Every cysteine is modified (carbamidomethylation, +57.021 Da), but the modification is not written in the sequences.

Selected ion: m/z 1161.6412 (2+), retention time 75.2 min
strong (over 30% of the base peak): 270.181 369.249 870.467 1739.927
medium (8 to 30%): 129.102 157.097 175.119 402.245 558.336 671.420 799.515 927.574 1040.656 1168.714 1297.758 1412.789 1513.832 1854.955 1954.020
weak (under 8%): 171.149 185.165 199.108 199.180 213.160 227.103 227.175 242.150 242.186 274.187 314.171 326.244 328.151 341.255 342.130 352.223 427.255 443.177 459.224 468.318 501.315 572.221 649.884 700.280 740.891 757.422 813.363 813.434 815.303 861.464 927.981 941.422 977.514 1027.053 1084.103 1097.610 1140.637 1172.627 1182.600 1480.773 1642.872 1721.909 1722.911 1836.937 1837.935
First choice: [+43.0058]-LLVVDPETDEQLQKLGVQVR
Conf.: firm
Modifications: carbamylation on the N-terminus | Molecular formula: C101H172N28O34 | Error: +3.8 ppm | Matched intensity: 91% | Bonds covered: 19 of 19 | Source protein: Na(+)/H(+) exchange regulatory cofactor NHE-RF1 (NHERF1, O14745) | Position in protein: 88-107 | Stretches of unproven order: none
Peak assignments: 270.181 [b_2], 1739.927 [y_15], 369.249 [b_3], 870.467 [y_15²⁺], 157.097 [b_1], 558.336 [y_5], 1854.955 [y_16], 799.515 [y_7], 1297.758 [y_11], 1954.020 [y_17], 927.574 [y_8], 671.420 [y_6], 129.102 [a_1], 1040.656 [y_9], 1513.832 [y_13], 402.245 [y_3], 1168.714 [y_10], 175.119 [y_1], 1412.789 [y_12], 213.160 [int LV], 314.171 [int VVD], 861.464 [y_15-H2O²⁺], 443.177 [int DPET], 1722.911 [y_15-NH3], 927.981 [y_16²⁺], 757.422 [y_13²⁺], 227.103 [int PE], 242.186 [a_2], 572.221 [int PETDE], 700.280 [int PETDEQ], 341.255 [a_3], 1837.935 [y_16-NH3], 501.315 [y_4], 1642.872 [y_14], 468.318 [b_4], 1721.909 [y_15-H2O], 977.514 [y_17²⁺], 427.255 [int LVVD], 185.165 [int LV-CO], 328.151 [int PET], 1027.053 [y_18²⁺], 274.187 [y_2], 342.130 [int DPE], 242.150 [int QL], 199.108 [int PE-CO], 1836.937 [y_16-H2O], 813.434 [y_14-NH3²⁺]

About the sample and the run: Sample source (organism): Homo sapiens. Sample conditions: clinical group: histologically normal; time: adult; material: natural killer cells; extract: basic reversed-phase peptide fractionation; method: basic reversed-phase fractionation, LTQ Orbitrap Elite; fraction: 19. Digestion was done with trypsin. The experiment used HCD for fragmentation.